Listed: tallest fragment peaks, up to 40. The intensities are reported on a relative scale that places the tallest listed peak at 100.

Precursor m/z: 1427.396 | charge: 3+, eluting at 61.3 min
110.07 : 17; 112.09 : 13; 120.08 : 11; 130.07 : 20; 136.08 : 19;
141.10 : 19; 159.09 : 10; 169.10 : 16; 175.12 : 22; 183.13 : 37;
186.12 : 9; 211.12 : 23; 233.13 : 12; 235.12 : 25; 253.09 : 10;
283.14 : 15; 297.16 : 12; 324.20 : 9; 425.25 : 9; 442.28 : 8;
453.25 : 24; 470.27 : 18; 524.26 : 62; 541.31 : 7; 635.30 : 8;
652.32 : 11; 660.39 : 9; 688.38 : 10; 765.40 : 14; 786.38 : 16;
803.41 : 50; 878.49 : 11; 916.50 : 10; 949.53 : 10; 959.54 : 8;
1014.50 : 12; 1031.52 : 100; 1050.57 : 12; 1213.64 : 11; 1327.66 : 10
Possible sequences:
#1 RALEAFDLDPAQWGVNVQPYSGSPANLAVYTALLQPHDR [90%]
PTMs: none
Formula: C193H291N53O58
Monoisotopic mass: 4279.1451 Da
Matched intensity: 87%
Bonds covered: 15 of 38
Source protein: Serine hydroxymethyltransferase, mitochondrial (SHMT2, P34897)
Precursor neutral mass: 4279.166 Da
Residues the ladder does not order: R1-E4, P10-Q12, W13-V29, P36-D38
Explained peaks:
110.07 : 17 (immonium H); 112.09 : 13 (immonium R-NH3); 120.08 : 11 (immonium F); 130.07 : 20 (unassigned); 136.08 : 19 (immonium Y);
141.10 : 19 (PA-CO internal); 159.09 : 10 (immonium W); 169.10 : 16 (PA internal); 175.12 : 22 (y1); 183.13 : 37 (unassigned);
186.12 : 9 (unassigned); 211.12 : 23 (b2-NH3); 233.13 : 12 (unassigned); 235.12 : 25 (PH internal); 253.09 : 10 (HD internal);
283.14 : 15 (PAN internal); 297.16 : 12 (PAQ internal); 324.20 : 9 (b3-NH3); 425.25 : 9 (unassigned); 442.28 : 8 (a4);
453.25 : 24 (b4-NH3); 470.27 : 18 (b4); 524.26 : 62 (y4); 541.31 : 7 (b5); 635.30 : 8 (y5-NH3);
652.32 : 11 (y5); 660.39 : 9 (a6); 688.38 : 10 (b6); 765.40 : 14 (y6); 786.38 : 16 (b7-NH3);
803.41 : 50 (b7); 878.49 : 11 (y7); 916.50 : 10 (b8); 949.53 : 10 (y8); 959.54 : 8 (unassigned);
1014.50 : 12 (b9-NH3); 1031.52 : 100 (b9); 1050.57 : 12 (y9); 1213.64 : 11 (y10); 1327.66 : 10 (b12)

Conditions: Origin (species): Homo sapiens. The peptides come from proteins digested with trypsin. MS2 fragmentation method: HCD.